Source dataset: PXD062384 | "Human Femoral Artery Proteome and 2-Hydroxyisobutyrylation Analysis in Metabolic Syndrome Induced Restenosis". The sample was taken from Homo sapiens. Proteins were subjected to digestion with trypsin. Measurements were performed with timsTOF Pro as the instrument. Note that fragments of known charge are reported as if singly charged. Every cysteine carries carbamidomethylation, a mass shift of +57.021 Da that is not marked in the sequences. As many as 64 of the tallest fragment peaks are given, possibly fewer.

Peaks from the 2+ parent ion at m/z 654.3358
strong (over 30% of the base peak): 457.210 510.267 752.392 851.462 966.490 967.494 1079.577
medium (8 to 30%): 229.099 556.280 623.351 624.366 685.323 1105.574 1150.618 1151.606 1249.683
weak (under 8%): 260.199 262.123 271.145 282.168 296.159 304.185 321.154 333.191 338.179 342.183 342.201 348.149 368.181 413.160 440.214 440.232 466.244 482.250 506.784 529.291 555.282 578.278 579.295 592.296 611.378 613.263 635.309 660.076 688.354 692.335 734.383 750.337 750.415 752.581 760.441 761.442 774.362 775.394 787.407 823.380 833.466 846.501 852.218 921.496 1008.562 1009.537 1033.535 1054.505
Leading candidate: (+26)-MALDVEIATYR
P(correct): 90%
Not ruled out: -
Theoretical neutral mass: 1306.6591 Da; Precursor mass error: -1.6 ppm; Explained intensity: 67%; Cleavages seen: 8 of 10; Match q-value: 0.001; Protein match: Desmin (DES, P17661); Taxon: Homo sapiens; Observed mass: 1306.657 Da
Fragment assignments:
b2	229.099
y2-NH3	321.154
y2	338.179
b3	342.183
int VEI	342.201
y6-NH3^2	368.181
b4	457.210
y4	510.267
b5	556.280
y5	623.351
b6	685.323
y6-H2O	734.383
y6	752.392
y7	851.462
y8	966.490
y9	1079.577
y10	1150.618